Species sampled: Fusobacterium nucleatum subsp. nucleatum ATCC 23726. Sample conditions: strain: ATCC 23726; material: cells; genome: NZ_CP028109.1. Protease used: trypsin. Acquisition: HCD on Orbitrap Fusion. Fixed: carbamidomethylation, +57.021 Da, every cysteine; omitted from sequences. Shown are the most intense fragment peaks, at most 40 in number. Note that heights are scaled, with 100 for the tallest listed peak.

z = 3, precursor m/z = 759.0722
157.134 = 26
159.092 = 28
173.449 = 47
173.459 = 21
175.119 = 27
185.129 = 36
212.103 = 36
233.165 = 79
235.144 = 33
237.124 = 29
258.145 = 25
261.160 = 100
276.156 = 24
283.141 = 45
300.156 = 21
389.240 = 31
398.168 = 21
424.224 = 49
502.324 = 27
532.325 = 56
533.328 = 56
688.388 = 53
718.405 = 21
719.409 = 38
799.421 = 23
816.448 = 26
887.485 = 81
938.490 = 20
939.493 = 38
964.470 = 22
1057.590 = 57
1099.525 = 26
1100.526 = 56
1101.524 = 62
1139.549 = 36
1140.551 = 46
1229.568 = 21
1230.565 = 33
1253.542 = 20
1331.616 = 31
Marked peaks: y2 +EK 276.156, y3 +I 389.240, y4 +L 502.324, y6 +GE 688.388, y7 +Q 816.448, y8 +A 887.485, y10 +GI 1057.590, b2 +LF 261.160, b3 +Y 424.224, y2-H2O 258.145, y7-NH3 799.421, a2 233.165, int PNA 283.141, int GEL 300.156, int DPNA 398.168
Peptide call: LFYVGIDPNAQGIAQGELIEK (fairly confident)
Theoretical neutral mass: 2274.1896 Da; Share of listed intensity explained: 43%; Bond coverage: 9 of 20; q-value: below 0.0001; Precursor neutral mass: 2274.195 Da; Residues whose order the peaks leave open: L1-F2, V4-Q11, G12-I13, G16-E17, E20-K21